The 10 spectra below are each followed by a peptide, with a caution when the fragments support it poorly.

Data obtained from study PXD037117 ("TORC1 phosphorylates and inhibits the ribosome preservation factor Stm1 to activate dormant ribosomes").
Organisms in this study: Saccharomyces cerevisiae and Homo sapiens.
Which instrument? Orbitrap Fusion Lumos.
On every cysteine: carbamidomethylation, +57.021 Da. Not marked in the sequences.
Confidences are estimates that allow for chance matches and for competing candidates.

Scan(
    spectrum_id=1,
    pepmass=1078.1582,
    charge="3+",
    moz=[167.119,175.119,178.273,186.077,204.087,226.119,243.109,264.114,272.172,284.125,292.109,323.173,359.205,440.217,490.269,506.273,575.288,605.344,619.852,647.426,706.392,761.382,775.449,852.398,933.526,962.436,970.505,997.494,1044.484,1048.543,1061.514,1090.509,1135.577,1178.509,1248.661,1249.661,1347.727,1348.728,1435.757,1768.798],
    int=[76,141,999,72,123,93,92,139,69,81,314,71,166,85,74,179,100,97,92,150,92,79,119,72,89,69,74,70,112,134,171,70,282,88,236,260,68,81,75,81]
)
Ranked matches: none found

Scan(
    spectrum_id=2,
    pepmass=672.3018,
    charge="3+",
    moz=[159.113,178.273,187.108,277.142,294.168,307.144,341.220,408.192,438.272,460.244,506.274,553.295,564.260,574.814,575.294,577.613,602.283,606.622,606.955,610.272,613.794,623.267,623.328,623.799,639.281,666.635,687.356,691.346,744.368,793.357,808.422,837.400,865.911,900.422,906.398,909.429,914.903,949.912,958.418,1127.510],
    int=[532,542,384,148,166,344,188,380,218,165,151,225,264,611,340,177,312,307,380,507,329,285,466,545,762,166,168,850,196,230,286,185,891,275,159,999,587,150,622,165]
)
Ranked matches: no reliable match

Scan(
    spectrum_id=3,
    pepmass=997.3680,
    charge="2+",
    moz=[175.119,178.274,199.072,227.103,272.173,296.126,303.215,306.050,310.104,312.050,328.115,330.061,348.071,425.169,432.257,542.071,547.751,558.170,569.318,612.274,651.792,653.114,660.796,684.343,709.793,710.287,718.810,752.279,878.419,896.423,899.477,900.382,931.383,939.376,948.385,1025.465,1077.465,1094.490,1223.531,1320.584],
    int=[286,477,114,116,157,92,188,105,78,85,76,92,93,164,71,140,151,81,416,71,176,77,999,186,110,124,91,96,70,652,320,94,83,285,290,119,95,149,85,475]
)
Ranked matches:
- ESEDDPES(ph)EPDDHEKR, probability 99%
Peaks accounted for:
m/z 175.119: y1
m/z 199.072: b2-18
m/z 227.103: int PE
m/z 303.215: y2
m/z 328.115: b3-18
m/z 432.257: y3
m/z 547.751: y9-98^2
m/z 558.170: b5-18
m/z 569.318: y4
m/z 612.274: y10-98^2
m/z 660.796: y11-98^2
m/z 684.343: y5
m/z 878.419: y7-18
m/z 896.423: y7
m/z 948.385: parent-98^2
m/z 1025.465: y8
m/z 1094.490: y9-98
m/z 1223.531: y10-98
m/z 1320.584: y11-98

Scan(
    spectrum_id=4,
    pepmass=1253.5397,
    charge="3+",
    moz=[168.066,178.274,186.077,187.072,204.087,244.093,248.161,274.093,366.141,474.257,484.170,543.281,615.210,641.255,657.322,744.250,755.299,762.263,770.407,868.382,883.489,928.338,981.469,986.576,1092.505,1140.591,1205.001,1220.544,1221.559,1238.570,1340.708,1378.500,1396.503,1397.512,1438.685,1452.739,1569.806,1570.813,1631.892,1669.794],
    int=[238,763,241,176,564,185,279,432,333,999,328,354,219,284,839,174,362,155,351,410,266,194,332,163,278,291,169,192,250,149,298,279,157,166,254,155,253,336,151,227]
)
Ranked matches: no reliable match

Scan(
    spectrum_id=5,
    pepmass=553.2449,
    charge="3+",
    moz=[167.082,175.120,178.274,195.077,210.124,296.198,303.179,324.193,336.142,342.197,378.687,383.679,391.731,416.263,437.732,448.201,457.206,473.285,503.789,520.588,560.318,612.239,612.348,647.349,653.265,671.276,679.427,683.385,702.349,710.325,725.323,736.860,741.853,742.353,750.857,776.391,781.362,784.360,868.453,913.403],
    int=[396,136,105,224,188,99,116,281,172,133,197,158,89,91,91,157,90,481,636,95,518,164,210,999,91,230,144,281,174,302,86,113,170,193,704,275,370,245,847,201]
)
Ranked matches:
- SS(ph)GGREDLESSGLQR, probability 80%
- S(ph)SGGREDLESSGLQR, probability 20%
The fragments leave the site open.
Peaks accounted for under the best match:
m/z 175.120: y1
m/z 303.179: y2
m/z 336.142: b7-98^2
m/z 416.263: y3
m/z 457.206: b9-98^2
m/z 473.285: y4
m/z 520.588: parent-98^3
m/z 560.318: y5
m/z 647.349: y6
m/z 671.276: b7-98
m/z 702.349: y13^2
m/z 736.860: y14-98^2
m/z 776.391: y7
m/z 784.360: b8-98
m/z 913.403: b9-98

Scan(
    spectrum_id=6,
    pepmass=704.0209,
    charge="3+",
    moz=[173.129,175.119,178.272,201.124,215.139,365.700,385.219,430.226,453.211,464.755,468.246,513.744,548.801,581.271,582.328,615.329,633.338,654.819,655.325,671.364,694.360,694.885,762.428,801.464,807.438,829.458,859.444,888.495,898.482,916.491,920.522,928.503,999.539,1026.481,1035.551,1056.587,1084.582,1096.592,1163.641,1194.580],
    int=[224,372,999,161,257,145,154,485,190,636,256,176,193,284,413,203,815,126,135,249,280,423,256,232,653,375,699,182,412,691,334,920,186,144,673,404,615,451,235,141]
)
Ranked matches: none found

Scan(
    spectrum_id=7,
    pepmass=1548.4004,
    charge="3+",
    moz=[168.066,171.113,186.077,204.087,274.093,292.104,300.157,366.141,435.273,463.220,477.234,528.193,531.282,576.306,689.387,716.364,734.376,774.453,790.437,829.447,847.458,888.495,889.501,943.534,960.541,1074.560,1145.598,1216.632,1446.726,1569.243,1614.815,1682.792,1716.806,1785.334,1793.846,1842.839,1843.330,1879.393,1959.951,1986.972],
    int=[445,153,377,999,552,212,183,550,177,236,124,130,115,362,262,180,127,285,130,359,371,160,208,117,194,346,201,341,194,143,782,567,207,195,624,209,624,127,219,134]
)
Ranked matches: not identified

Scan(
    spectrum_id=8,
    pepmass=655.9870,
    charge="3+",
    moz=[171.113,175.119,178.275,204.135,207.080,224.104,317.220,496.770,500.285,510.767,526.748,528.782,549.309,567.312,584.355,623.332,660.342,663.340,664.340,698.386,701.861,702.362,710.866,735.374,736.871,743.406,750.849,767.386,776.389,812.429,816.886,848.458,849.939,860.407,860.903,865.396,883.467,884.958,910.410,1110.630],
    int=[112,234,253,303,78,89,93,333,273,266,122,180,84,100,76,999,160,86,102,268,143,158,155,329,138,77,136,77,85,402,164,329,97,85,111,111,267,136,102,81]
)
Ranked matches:
- VATS(ph)RISDAHLADTMIGK, probability 55%
- VATSRIS(ph)DAHLADTMIGK, probability 20%
- VAT(ph)SRISDAHLADTMIGK, probability 20%
The fragments leave the site open.
Peaks accounted for under the best match:
m/z 171.113: b2
m/z 204.135: y2
m/z 317.220: y3
m/z 510.767: b10-98^2
m/z 528.782: y10^2
m/z 549.309: y5
m/z 567.312: b11-98^2
m/z 623.332: parent-98^3
m/z 660.342: b13-98^2
m/z 664.340: y6
m/z 710.866: b14-98^2
m/z 735.374: y7
m/z 750.849: b14-18^2
m/z 776.389: b15-98^2
m/z 812.429: b8-98
m/z 848.458: y8
m/z 883.467: b9-98
m/z 884.958: y17-98^2
m/z 910.410: b8

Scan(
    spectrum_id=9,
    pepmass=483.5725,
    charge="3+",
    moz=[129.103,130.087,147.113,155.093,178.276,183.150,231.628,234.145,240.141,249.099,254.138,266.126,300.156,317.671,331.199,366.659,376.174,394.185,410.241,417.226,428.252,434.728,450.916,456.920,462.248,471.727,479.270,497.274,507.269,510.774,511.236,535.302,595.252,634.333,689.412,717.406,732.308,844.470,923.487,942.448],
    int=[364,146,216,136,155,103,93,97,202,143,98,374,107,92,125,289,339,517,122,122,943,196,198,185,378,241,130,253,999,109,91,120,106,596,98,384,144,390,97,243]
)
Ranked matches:
- HQQIPLHS(ph)PPSK, probability 99%
Peaks accounted for:
m/z 129.103: y1-18
m/z 130.087: y1-17
m/z 147.113: y1
m/z 234.145: y2
m/z 249.099: b2-17
m/z 254.138: b4^2
m/z 266.126: b2
m/z 317.671: y6-98^2
m/z 331.199: y3
m/z 366.659: y6^2
m/z 376.174: b3-18
m/z 394.185: b3
m/z 410.241: y4-18
m/z 428.252: y4
m/z 450.916: parent-98^3
m/z 462.248: b8-98^2
m/z 471.727: y8^2
m/z 479.270: a4
m/z 497.274: y5-98
m/z 507.269: b4
m/z 510.774: b9-98^2
m/z 511.236: b8^2
m/z 595.252: y5
m/z 634.333: y6-98
m/z 689.412: a6
m/z 717.406: b6
m/z 732.308: y6
m/z 844.470: y8-98
m/z 923.487: b8-98
m/z 942.448: y8

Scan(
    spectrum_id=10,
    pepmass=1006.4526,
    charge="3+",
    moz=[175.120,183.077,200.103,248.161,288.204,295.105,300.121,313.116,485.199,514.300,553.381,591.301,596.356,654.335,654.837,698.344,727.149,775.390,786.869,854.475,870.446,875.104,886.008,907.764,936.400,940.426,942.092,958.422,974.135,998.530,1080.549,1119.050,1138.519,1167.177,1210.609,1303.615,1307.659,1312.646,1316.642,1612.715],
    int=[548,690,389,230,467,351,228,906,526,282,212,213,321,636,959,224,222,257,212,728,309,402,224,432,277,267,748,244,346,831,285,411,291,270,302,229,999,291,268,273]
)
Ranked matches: unknown